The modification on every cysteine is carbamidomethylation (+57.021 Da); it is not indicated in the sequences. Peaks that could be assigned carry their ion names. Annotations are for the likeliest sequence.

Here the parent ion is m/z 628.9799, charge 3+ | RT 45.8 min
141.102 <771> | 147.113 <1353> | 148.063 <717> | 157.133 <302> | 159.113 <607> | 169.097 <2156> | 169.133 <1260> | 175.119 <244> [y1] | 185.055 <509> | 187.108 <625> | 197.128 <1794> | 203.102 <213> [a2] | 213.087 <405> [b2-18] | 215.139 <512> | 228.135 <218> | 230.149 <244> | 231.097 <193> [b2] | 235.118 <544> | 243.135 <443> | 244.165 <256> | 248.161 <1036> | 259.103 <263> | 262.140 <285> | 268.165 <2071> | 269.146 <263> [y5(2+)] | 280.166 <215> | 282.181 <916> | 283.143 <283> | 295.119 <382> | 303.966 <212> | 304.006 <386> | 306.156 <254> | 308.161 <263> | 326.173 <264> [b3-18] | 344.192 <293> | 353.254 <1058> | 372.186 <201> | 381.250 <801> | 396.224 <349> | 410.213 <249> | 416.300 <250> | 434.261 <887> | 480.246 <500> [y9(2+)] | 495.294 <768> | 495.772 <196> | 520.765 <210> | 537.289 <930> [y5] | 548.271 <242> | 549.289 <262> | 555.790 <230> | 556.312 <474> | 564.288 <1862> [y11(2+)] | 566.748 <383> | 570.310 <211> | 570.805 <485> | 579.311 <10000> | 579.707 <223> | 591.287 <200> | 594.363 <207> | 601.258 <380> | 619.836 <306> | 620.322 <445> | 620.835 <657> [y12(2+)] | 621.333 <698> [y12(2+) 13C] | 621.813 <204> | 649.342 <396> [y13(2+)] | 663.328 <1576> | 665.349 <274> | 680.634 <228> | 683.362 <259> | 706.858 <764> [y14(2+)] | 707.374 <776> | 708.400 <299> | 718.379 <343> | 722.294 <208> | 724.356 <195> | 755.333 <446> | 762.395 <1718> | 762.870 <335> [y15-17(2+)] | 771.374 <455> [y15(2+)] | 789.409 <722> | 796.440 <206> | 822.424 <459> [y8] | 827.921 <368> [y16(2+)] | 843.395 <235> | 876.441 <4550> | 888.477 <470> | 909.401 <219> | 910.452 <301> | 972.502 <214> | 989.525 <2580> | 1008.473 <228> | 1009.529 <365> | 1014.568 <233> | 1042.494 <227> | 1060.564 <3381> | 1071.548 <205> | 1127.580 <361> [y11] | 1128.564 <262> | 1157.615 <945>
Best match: ETLEDGLPAHDGLPAHGR (confidence 90%)
Molecular formula: C80H125N25O28 | Calculated mass: 1883.9126 Da | Backbone bonds with an ion: 10 of 17 | Taxon: Bos taurus | Measured neutral mass: 1883.918 Da

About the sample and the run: Organism: Bos taurus. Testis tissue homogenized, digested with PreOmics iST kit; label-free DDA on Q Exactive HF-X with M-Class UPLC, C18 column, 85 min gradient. Sample details: material: testes parenchyma. The protein sample was treated with trypsin for digestion. The data were collected using HCD fragmentation.